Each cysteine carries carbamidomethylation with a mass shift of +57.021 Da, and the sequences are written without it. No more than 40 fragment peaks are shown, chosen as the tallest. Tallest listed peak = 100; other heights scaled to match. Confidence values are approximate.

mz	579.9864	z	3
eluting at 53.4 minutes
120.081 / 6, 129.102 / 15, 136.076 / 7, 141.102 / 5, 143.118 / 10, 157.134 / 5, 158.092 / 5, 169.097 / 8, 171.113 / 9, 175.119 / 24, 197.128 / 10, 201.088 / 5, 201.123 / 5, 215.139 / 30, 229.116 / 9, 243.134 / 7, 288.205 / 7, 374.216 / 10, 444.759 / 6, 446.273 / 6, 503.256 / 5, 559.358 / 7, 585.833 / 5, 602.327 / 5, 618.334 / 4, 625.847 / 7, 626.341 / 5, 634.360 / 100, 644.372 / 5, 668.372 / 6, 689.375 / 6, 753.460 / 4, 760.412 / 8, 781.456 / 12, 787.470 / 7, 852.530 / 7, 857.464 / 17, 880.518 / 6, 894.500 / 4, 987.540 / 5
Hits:
#1 ELLDPGLREIVEAGAR | 90%
Molecular formula: C75H128N22O25
Explained intensity: 58%
Bonds covered: 8 of 15
Order not shown by the fragments: E1-L2, L3-D4, G6-R8, E9-I10, A13-A15
Fragment assignments: {"y1": 175.12, "y4": 374.22, "y5": 503.26, "y6": 602.33, "y11(2+)": 585.83, "y12(2+)": 634.36, "b2": 243.13, "b8": 894.50, "y1-NH3": 158.09, "y12-NH3(2+)": 625.85, "a2": 215.14, "internal GL-CO": 143.12, "internal GL": 171.11, "internal EA": 201.09, "internal LD-CO": 201.12, "internal LD": 229.12}

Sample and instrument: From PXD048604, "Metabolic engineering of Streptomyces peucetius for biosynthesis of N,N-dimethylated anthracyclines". The analysed material came from Streptomyces peucetius subsp. caesius. The protein sample was treated with trypsin for digestion. Instrument: Q Exactive HF (fragmentation by HCD).